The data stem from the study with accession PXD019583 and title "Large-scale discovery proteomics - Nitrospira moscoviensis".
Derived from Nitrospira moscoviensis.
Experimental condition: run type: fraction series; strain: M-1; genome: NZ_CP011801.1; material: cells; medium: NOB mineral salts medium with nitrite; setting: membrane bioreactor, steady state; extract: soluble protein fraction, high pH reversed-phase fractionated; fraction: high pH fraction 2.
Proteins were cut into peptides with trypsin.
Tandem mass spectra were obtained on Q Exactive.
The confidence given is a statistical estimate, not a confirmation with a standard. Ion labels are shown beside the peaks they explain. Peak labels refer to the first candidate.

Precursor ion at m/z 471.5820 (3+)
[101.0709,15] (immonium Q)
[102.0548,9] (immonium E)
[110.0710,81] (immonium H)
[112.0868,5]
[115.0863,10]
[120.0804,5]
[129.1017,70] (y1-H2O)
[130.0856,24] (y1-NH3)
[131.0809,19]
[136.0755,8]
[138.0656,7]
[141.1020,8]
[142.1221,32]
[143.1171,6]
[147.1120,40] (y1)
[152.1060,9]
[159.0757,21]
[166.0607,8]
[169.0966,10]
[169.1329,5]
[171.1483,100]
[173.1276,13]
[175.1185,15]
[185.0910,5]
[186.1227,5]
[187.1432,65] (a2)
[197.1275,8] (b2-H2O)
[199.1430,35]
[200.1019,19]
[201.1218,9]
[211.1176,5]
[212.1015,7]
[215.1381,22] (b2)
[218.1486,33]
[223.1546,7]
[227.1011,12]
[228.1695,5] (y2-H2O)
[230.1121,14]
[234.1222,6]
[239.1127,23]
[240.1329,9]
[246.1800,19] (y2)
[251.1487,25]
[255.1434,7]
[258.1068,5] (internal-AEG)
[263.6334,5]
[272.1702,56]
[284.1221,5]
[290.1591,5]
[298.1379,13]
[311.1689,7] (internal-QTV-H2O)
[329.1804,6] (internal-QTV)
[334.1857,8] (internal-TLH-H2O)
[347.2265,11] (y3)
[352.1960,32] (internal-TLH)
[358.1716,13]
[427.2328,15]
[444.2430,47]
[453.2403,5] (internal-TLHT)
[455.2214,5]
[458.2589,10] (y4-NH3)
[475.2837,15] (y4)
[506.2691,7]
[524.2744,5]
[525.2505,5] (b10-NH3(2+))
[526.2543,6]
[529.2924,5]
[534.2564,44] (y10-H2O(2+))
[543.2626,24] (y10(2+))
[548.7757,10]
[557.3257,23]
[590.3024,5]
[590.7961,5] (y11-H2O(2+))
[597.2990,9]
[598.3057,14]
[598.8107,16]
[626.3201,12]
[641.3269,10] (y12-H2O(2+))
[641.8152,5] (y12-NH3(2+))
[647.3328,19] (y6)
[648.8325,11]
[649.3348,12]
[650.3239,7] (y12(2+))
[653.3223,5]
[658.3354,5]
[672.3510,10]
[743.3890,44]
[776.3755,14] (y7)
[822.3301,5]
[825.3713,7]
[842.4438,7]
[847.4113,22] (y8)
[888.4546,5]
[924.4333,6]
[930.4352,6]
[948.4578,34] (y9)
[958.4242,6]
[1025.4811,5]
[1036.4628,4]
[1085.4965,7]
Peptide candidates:
1) ITLHTAEGDQTVK (secure)
Calculated monoisotopic mass: 1411.7307 Da
Explained intensity: 41%
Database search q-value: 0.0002
From protein: DUF4340 domain-containing protein (NITMOv2_1172, A0A0K2G9H5)
Species: Nitrospira moscoviensis
Precursor neutral mass: 1411.724 Da
Looks chimeric with: VVADLPEAK [z=2] - b2 199.14, y2 218.15, y4 444.24, y5 557.33, y6 672.35, y7 743.39